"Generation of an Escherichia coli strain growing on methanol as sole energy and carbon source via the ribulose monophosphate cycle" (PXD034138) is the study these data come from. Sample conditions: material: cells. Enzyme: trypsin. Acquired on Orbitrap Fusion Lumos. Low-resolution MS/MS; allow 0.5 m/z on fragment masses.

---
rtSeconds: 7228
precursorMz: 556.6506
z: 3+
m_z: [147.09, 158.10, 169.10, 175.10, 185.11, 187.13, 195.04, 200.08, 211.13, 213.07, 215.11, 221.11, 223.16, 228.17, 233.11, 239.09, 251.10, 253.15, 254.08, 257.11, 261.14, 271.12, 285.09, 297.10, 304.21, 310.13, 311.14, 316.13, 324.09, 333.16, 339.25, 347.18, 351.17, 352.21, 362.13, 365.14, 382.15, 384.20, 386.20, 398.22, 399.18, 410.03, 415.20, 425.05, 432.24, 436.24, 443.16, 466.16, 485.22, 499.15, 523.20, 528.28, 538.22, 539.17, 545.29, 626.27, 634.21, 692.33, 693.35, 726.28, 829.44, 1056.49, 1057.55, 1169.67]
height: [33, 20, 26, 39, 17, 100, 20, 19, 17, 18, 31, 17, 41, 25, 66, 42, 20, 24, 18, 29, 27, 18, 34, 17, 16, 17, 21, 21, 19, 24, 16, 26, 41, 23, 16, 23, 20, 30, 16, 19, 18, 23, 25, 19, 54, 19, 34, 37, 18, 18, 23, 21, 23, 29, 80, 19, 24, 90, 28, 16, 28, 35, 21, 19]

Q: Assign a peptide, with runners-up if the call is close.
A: LFTHINLHFIVTGR (very high, 99%)

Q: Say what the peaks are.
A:
175.10: y1
333.16: y3
432.24: y4
545.29: y5
692.33: y6
829.44: y7
1056.49: y9
1169.67: y10
261.14: b2
362.13: b3
499.15: b4
726.28: b6
158.10: y1-NH3
215.11: y2-NH3
316.13: y3-NH3
528.28: y5-NH3
233.11: a2
415.20: y7++ or y4-NH3
693.35: y6 13C
1057.55: y9 13C

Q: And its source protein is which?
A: Protein YhfA (yhfA, P0ADX3), residues 81 to 94.

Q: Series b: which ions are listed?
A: b2, b3, b4 and b6.